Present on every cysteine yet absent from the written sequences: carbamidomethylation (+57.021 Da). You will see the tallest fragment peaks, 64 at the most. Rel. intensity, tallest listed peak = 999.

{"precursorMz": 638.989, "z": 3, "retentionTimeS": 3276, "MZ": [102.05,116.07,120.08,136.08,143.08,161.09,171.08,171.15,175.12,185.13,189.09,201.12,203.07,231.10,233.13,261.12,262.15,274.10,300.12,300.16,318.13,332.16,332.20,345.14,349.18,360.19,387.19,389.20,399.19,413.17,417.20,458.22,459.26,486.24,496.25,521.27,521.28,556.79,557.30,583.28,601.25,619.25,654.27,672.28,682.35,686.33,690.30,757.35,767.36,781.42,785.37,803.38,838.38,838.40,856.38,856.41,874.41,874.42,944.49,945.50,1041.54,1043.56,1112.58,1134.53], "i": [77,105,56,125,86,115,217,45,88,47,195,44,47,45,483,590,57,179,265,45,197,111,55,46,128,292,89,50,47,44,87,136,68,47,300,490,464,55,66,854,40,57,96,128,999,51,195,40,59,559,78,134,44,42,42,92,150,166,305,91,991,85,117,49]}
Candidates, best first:
1. STEVSDALAPYVVSFSSR, probability 99%
Theoretical neutral mass: 1913.9371 Da
Explained intensity: 84%
Backbone bonds with an ion: 15 of 17
Measured neutral mass: 1913.945 Da
Order taken from the database: S1-T2, S5-D6
Assigned peaks: immonium E = 102.05, immonium F = 120.08, immonium Y = 136.08, a2 = 161.09, b2-H2O = 171.08, y1 = 175.12, int. AL = 185.13, b2 = 189.09, int. SD = 203.07, int. TE = 231.10, int. PY-CO = 233.13, int. PY = 261.12, y2 = 262.15, int. SDA = 274.10, b3-H2O = 300.12, int. DAL = 300.16, b3 = 318.13, y3-NH3 = 332.16, y3 = 349.18, int. PYV = 360.19, int. SDAL = 387.19, b4-H2O = 399.19, b4 = 417.20, int. PYVV = 459.26, y4 = 496.25, y9++ = 521.27, y10++ = 556.79, y10++ 13C = 557.30, y5 = 583.28, b6-H2O = 601.25, b6 = 619.25, b7-H2O = 672.28, y6 = 682.35, b7 = 690.30, y7 = 781.42, b8-H2O = 785.37, b8 = 803.38, b9-H2O = 856.41, b9 = 874.41, y8 = 944.49, y8 13C = 945.50, y9 = 1041.54, y10 = 1112.58, b11 = 1134.53

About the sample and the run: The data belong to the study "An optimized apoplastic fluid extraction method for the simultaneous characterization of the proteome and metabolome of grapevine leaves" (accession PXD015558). The material is from Vitis vinifera. Enzymatic digestion was performed using trypsin. Measured on TripleTOF 6600.